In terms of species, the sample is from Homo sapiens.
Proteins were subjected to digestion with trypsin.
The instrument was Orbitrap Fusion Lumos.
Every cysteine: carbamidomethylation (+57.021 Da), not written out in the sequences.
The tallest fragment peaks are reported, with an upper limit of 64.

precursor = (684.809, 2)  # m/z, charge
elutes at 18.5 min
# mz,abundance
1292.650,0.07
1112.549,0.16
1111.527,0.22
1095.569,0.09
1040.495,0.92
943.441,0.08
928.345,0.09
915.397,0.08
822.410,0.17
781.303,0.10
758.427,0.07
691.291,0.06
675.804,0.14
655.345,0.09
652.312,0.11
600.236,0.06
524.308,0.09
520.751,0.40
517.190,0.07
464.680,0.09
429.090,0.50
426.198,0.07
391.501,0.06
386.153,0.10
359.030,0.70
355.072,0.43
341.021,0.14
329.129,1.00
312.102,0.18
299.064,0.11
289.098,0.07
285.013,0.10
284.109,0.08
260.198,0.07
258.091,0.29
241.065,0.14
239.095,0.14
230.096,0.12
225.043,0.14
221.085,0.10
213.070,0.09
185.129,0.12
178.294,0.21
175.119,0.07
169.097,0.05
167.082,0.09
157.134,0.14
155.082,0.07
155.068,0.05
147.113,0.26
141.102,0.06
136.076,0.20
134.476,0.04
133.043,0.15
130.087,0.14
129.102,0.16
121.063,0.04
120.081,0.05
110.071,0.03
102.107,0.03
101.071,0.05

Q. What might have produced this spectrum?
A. CPAPCQMTYIK
Certainty: near certain, 99%
Lower-ranked matches: none in contention

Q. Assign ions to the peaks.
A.
329.129: b(3)+
1040.495: y(8)+
520.751: y(8)++
258.091: b(2)+
147.113: y(1)+
1111.527: y(9)+
136.076: immonium Y
129.102: y(1)-H2O+
133.043: a(1)+
675.804: precursor-H2O++
130.087: y(1)-NH3+
230.096: a(2)+
781.303: int(PCQMTY)
386.153: int(PCQ)
524.308: y(4)+
655.345: y(5)+
928.345: b(8)-H2O+
943.441: y(7)+
260.198: y(2)+
289.098: int(CQ)
517.190: int(PCQM)
141.102: int(PA-CO)
169.097: int(PA)
101.071: immonium Q